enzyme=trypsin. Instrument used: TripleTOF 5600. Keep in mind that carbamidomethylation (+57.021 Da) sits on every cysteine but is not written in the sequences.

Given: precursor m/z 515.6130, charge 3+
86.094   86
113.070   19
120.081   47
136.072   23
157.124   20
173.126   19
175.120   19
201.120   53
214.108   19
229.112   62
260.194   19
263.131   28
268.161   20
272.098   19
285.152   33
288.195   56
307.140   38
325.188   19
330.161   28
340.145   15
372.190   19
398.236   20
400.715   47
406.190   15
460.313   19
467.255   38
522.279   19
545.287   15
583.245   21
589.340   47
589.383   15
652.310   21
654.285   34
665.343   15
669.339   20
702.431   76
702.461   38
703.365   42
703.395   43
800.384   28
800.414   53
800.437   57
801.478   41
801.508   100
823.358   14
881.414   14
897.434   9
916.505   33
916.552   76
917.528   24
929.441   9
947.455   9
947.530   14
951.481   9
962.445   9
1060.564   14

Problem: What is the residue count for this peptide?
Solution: Its length is 15 residues.

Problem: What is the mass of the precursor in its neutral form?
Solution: 1543.817 Da, found by subtracting 1.00728 from the m/z and multiplying the difference by 3.

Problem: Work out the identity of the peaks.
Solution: 86.094: imm. L/I, 120.081: imm. F, 173.126: a2, 175.120: y1, 201.120: b2, 372.190: b4, 398.236: int INGI, 400.715: y8^2+, 467.255: b5-H2O, 522.279: y10-NH3^2+, 589.340: y5, 703.365: y7, 800.437: y8, 1060.564: y10

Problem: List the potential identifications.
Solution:
#1 SINGILFPGGSVDLR, 0.99

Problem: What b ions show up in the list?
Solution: b2 and b4.

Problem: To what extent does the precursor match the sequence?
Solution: The m/z should be 515.6192 in theory, so the error is -12.1 ppm.